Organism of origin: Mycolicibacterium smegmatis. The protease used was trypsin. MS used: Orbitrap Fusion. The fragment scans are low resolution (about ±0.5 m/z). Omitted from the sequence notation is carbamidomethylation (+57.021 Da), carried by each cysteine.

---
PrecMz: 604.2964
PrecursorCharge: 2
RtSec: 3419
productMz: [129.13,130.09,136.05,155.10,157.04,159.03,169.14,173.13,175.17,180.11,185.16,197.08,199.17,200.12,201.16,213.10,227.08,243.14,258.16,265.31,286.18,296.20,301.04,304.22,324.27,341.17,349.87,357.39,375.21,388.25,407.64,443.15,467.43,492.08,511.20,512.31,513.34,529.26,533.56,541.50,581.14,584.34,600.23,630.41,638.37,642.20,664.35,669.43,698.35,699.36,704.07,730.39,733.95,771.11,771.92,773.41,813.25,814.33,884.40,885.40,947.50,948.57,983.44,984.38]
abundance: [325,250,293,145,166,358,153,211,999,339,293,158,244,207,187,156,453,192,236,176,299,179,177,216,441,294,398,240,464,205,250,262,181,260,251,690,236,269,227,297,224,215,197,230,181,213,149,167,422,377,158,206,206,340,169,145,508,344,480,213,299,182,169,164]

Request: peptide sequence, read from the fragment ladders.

The precursor's neutral mass is 1206.578 Da, given m/z 604.2964 and charge 2+.

For the y series, read from the C-terminus and start from water plus a proton (19.018):
y1 175.17: +156.15 = R
y2 304.22: +129.05 = E
y3 375.21: +70.99 = A
y4 512.31: +137.10 = H
y5 698.35: +186.04 = W
y6 813.25: +114.90 = D
y7 884.40: +71.15 = A
y8 983.44: +99.04 = V
Subtract the last y ion from the whole peptide (MH+): 224.15 = tentatively H + S, order unknown

Reading, N- to C-terminus: <gap 224.15>VADWHAER (unresolved stretches are given as masses).

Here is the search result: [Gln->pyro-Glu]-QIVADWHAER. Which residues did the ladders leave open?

- [Gln->pyro-Glu]-QI: calculated 224.116, observed 224.15
Calculated mass 1206.578 Da; observed 1206.578 Da.

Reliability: very high
Matched peaks: 157.04 is y1-H2O | 159.03 is imm W | 175.17 is y1 | 197.08 is a2 | 286.18 is y2-H2O | 296.20 is a3 | 304.22 is y2 | 324.27 is b3 | 349.87 is y5^2 | 375.21 is y3 | 512.31 is y4 | 513.34 is y4 13C | 698.35 is y5 | 813.25 is y6 | 814.33 is y6 13C | 884.40 is y7 | 885.40 is y7 13C | 983.44 is y8